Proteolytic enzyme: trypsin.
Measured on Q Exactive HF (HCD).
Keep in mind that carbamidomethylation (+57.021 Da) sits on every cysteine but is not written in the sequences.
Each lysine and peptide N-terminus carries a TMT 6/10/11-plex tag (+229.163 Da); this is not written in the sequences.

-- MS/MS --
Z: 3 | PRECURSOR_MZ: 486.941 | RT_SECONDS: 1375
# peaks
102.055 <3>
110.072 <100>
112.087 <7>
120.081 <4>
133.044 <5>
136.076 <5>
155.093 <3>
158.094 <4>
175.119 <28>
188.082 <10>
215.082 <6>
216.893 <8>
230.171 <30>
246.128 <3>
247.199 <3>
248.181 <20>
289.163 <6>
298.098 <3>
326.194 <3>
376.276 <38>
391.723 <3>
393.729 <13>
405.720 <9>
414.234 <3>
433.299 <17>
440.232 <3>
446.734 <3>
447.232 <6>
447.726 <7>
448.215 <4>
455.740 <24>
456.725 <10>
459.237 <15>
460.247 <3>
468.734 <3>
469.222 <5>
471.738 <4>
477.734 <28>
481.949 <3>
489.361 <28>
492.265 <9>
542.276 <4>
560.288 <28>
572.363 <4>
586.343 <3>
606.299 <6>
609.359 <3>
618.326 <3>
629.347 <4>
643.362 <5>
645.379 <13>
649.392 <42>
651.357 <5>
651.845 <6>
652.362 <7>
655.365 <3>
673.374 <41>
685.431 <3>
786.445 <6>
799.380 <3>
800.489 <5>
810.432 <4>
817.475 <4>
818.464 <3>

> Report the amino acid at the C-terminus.
Lysine, symbol K.

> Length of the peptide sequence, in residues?
It contains 8 residues.

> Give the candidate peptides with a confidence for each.
NDTLHCLK
Conf.: very likely
Runners-up: none

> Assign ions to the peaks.
110.072 imm. H, 133.044 imm. C(cam), 230.171 tag ion, 298.098 internal-HC, 376.276 y_1, 393.729 y_4(2+), 405.720 b_5(2+), 459.237 b_2, 489.361 y_2, 542.276 b_7(2+), 560.288 b_3, 645.379 a_4, 649.392 y_3, 655.365 b_4-18, 673.374 b_4, 786.445 y_4, 810.432 b_5